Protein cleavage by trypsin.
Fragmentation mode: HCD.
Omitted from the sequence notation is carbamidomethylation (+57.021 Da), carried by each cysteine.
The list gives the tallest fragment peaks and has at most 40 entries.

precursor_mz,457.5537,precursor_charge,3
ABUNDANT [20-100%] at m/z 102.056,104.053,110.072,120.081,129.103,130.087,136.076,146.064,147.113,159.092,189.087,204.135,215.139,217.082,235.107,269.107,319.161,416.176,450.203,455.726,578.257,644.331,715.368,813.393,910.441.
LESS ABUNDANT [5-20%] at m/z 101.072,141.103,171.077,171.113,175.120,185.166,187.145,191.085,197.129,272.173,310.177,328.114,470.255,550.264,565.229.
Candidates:
1) MSELPDDLHWK | 0.90
Modified residues: none
Precursor error: +4.1 ppm
Cleavages seen: 4 of 10
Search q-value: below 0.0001
Neutral mass: 1369.639 Da
Order taken from the database: M1-L4, D6-L8, H9-W10
Annotation: Imm-E = 102.056, Imm-M = 104.053, Imm-H = 110.072, y1-H2O = 129.103, y1-NH3 = 130.087, y1 = 147.113, Imm-W = 159.092, a2 = 191.085, internal-PDD = 328.114, y7^2 = 455.726, y3 = 470.255, internal-PDDLH = 578.257, y6 = 813.393, y7 = 910.441